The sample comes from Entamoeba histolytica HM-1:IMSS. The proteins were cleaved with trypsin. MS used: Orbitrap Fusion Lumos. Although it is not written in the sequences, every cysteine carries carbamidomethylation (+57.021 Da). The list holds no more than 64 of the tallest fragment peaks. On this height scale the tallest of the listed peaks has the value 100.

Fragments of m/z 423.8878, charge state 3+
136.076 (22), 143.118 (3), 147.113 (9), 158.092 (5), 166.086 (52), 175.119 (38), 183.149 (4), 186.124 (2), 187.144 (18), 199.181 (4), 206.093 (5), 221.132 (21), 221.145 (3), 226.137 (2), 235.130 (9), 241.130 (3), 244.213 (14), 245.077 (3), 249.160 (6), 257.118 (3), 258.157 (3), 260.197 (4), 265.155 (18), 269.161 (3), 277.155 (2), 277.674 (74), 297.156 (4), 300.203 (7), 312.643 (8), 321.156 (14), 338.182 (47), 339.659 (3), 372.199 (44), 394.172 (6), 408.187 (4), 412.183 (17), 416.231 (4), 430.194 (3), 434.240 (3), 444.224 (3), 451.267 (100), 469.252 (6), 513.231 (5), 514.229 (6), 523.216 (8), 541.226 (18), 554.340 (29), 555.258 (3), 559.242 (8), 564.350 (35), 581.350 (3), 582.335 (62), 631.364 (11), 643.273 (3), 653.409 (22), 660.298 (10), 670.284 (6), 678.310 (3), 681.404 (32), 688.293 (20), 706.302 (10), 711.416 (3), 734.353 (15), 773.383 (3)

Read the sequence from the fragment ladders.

The precursor's neutral mass is 1268.642 Da, given m/z 423.8878 and charge 3+.

y series, read from the C-terminus, starting from water plus a proton (19.018):
y1 175.119: +156.101 = R
y2 338.182: +163.063 = Y
y3 451.267: +113.085 = L/I
y4 564.350: +113.083 = L/I
y5 711.416: +147.066 = F
What remains between the final y ion and the whole peptide (MH+)? 558.23 = an unread stretch

b ladder from the N-terminus, baseline proton = 1.007:
b? 430.194: +429.187 = an unread stretch
b? 559.242: +129.048 = E
b? 706.302: +147.060 = F

From these steps alone: <gap 429.187>EFLLYR. Mass does not tell L from I, so L stands for either.

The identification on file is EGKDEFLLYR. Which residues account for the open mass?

- EGKD: calculated 429.186, observed 429.187
Calculated mass 1268.640 Da; observed 1268.642 Da.

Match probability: 99%
Peak assignments:
  136.076 Y immonium
  158.092 y1-NH3+
  175.119 y1+
  226.137 y3++
  297.156 b3-H2O+
  321.156 y2-NH3+
  338.182 y2+
  412.183 b4-H2O+
  430.194 b4+
  434.240 y3-NH3+
  451.267 y3+
  541.226 b5-H2O+
  559.242 b5+
  564.350 y4+
  678.310 a6+
  688.293 b6-H2O+
  706.302 b6+
  711.416 y5+